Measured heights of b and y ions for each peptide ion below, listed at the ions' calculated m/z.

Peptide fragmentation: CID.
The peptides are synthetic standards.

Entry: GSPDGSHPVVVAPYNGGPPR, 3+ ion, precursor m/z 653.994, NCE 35
• {369.224, 64} = y_3
• {426.246, 48} = y_4
• {429.217, 676} = y_8++
• {464.735, 242} = y_9++
• {467.225, 32} = b_10++
• {483.267, 129} = y_5
• {514.270, 32} = y_10++
• {516.759, 113} = b_11++
• {552.278, 676} = b_12++
• {563.804, 32} = y_11++
• {597.310, 145} = y_6
• {600.804, 209} = b_13++
• {638.253, 32} = b_7
• {661.864, 16} = y_13++
• {682.336, 48} = b_14++
• {730.394, 32} = y_14++
• {739.357, 81} = b_15++
• {760.374, 81} = y_7
• {767.868, 64} = b_16++
• {796.379, 129} = b_17++
• {802.421, 48} = y_16++
• {834.374, 32} = b_9
• {857.426, 999} = y_8
• {859.934, 113} = y_17++
• {893.431, 16} = b_19++
• {908.460, 226} = y_18++
• {928.464, 129} = y_9
• {933.442, 81} = b_10
• {1027.532, 32} = y_10
• {1032.511, 145} = b_11
• {1103.548, 338} = b_12

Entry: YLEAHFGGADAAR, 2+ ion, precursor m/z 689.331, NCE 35
• {246.156, 40} = y_2
• {277.155, 110} = b_2
• {280.643, 10} = y_6++
• {317.193, 180} = y_3
• {381.184, 120} = b_6++
• {382.688, 40} = y_8++
• {406.197, 70} = b_3
• {409.695, 10} = b_7++
• {432.220, 50} = y_4
• {438.206, 10} = b_8++
• {451.217, 250} = y_9++
• {473.725, 10} = b_9++
• {477.234, 80} = b_4
• {486.736, 200} = y_10++
• {503.257, 50} = y_5
• {531.238, 80} = b_10++
• {551.257, 200} = y_11++
• {560.279, 170} = y_6
• {566.757, 40} = b_11++
• {602.275, 60} = b_12++
• {607.799, 140} = y_12++
• {614.293, 430} = b_5
• {617.300, 829} = y_7
• {761.362, 390} = b_6
• {764.369, 999} = y_8
• {818.383, 70} = b_7
• {875.405, 40} = b_8
• {901.427, 519} = y_9
• {946.442, 40} = b_9
• {972.465, 220} = y_10
• {1061.469, 260} = b_10
• {1101.507, 160} = y_11
• {1132.506, 30} = b_11
• {1203.543, 90} = b_12

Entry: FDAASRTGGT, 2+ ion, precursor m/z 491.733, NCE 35
• {177.087, 20} = y_2
• {234.108, 20} = y_3
• {263.103, 539} = b_2
• {324.659, 20} = b_6++
• {334.140, 340} = b_3
• {335.156, 140} = y_4
• {360.685, 90} = y_8++
• {375.182, 50} = b_7++
• {403.693, 50} = b_8++
• {405.177, 310} = b_4
• {418.199, 140} = y_9++
• {432.204, 330} = b_9++
• {578.289, 829} = y_6
• {648.310, 170} = b_6
• {649.326, 529} = y_7
• {720.363, 999} = y_8
• {749.358, 100} = b_7
• {806.379, 70} = b_8
• {835.390, 100} = y_9
• {863.401, 90} = b_9

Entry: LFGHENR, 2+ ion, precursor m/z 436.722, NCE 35
• {175.119, 20} = y_1
• {261.160, 150} = b_2
• {278.135, 180} = y_4++
• {289.162, 320} = y_2
• {306.646, 749} = y_5++
• {318.181, 50} = b_3
• {380.180, 719} = y_6++
• {418.204, 220} = y_3
• {455.240, 50} = b_4
• {555.263, 120} = y_4
• {584.283, 150} = b_5
• {612.285, 999} = y_5
• {698.326, 20} = b_6
• {759.353, 70} = y_6

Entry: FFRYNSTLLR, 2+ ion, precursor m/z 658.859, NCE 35
• {288.203, 64} = y_2
• {295.144, 85} = b_2
• {364.679, 11} = b_5++
• {401.287, 85} = y_3
• {433.740, 64} = y_7++
• {451.245, 298} = b_3
• {458.719, 32} = b_7++
• {502.335, 128} = y_4
• {511.791, 117} = y_8++
• {515.261, 21} = b_8++
• {571.803, 53} = b_9++
• {585.325, 138} = y_9++
• {589.367, 213} = y_5
• {614.309, 106} = b_4
• {703.410, 351} = y_6
• {728.352, 117} = b_5
• {815.383, 96} = b_6
• {866.473, 999} = y_7
• {916.431, 159} = b_7
• {1022.574, 11} = y_8
• {1029.515, 500} = b_8
• {1142.599, 765} = b_9
• {1169.643, 11} = y_9

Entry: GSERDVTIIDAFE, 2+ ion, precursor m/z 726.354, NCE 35
• {295.129, 320} = y_2
• {366.166, 50} = y_3
• {429.719, 40} = b_8++
• {430.204, 30} = b_4
• {481.193, 280} = y_4
• {486.261, 30} = b_9++
• {543.775, 50} = b_10++
• {545.231, 50} = b_5
• {579.293, 509} = b_11++
• {589.806, 30} = y_10++
• {594.277, 569} = y_5
• {644.300, 699} = b_6
• {652.828, 999} = b_12++
• {654.328, 20} = y_11++
• {697.844, 400} = y_12++
• {707.361, 180} = y_6
• {745.348, 110} = b_7
• {808.409, 100} = y_7
• {858.432, 679} = b_8
• {907.477, 20} = y_8
• {971.516, 859} = b_9
• {1022.504, 20} = y_9
• {1086.543, 190} = b_10
• {1157.580, 579} = b_11
• {1304.648, 50} = b_12

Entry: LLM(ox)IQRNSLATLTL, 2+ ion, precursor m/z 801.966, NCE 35
• {233.150, 49} = y_2
• {346.234, 65} = y_3
• {374.211, 65} = b_3
• {447.281, 115} = y_4
• {486.768, 33} = b_8++
• {487.295, 65} = b_4
• {518.318, 115} = y_5
• {543.310, 82} = b_9++
• {558.822, 33} = y_10++
• {578.829, 131} = b_10++
• {615.353, 180} = b_5
• {629.353, 688} = b_11++
• {631.403, 82} = y_6
• {685.895, 737} = b_12++
• {688.882, 98} = y_12++
• {718.435, 410} = y_7
• {736.419, 999} = b_13++
• {745.424, 65} = y_13++
• {771.455, 229} = b_6
• {832.477, 65} = y_8
• {885.497, 164} = b_7
• {972.530, 180} = b_8
• {988.579, 131} = y_9
• {1085.614, 573} = b_9
• {1116.637, 98} = y_10
• {1156.651, 753} = b_10
• {1229.721, 82} = y_11
• {1257.698, 360} = b_11
• {1370.782, 180} = b_12

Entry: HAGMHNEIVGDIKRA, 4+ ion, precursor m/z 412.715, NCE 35
• {187.629, 10} = y_3++
• {209.103, 80} = b_2
• {244.171, 999} = y_4++
• {246.156, 40} = y_2
• {253.489, 50} = y_7+++
• {266.125, 10} = b_3
• {267.616, 70} = b_5++
• {324.637, 90} = b_6++
• {330.195, 20} = y_6++
• {334.198, 40} = y_9+++
• {372.212, 20} = y_10+++
• {374.251, 250} = y_3
• {379.730, 70} = y_7++
• {387.842, 40} = b_11+++
• {389.158, 140} = b_7++
• {397.165, 100} = b_4
• {436.272, 70} = y_8++
• {445.701, 210} = b_8++
• {461.578, 10} = y_12+++
• {468.235, 20} = b_13+++
• {480.586, 40} = y_13+++
• {487.335, 50} = y_4
• {495.235, 150} = b_9++
• {500.793, 80} = y_9++
• {504.265, 110} = y_14+++
• {520.268, 20} = b_14+++
• {523.745, 60} = b_10++
• {534.224, 30} = b_5
• {557.814, 140} = y_10++
• {581.259, 789} = b_11++
• {626.344, 10} = y_11++
• {659.383, 30} = y_6
• {758.452, 10} = y_7
• {777.310, 10} = b_7
• {890.394, 20} = b_8

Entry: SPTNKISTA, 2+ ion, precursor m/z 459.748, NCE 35
• {185.092, 529} = b_2
• {191.103, 392} = y_2
• {260.160, 176} = y_5++
• {278.135, 137} = y_3
• {286.140, 59} = b_3
• {317.182, 39} = y_6++
• {364.701, 137} = b_7++
• {367.706, 685} = y_7++
• {391.219, 157} = y_4
• {400.183, 490} = b_4
• {415.224, 881} = b_8++
• {416.232, 999} = y_8++
• {519.314, 255} = y_5
• {528.278, 176} = b_5
• {633.357, 568} = y_6
• {641.362, 627} = b_6
• {728.394, 548} = b_7
• {734.404, 803} = y_7
• {829.441, 78} = b_8
• {831.457, 20} = y_8

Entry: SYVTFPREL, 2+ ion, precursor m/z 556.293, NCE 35
• {251.103, 420} = b_2
• {331.187, 10} = y_5++
• {350.171, 300} = b_3
• {417.246, 30} = y_3
• {431.245, 210} = y_7++
• {451.219, 250} = b_4
• {490.745, 80} = b_8++
• {512.777, 20} = y_8++
• {514.298, 999} = y_4
• {598.287, 240} = b_5
• {661.367, 470} = y_5
• {695.340, 20} = b_6
• {762.414, 819} = y_6
• {851.441, 20} = b_7
• {861.483, 440} = y_7
• {980.484, 20} = b_8

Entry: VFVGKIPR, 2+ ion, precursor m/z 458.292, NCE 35
• {175.119, 30} = y_1
• {247.144, 500} = b_2
• {257.179, 30} = y_4++
• {272.172, 120} = y_2
• {285.690, 70} = y_5++
• {335.224, 999} = y_6++
• {346.213, 80} = b_3
• {385.256, 230} = y_3
• {403.234, 30} = b_4
• {408.758, 480} = y_7++
• {513.351, 120} = y_4
• {531.329, 30} = b_5
• {570.372, 809} = y_5
• {644.413, 80} = b_6
• {669.441, 809} = y_6
• {741.466, 10} = b_7
• {816.509, 30} = y_7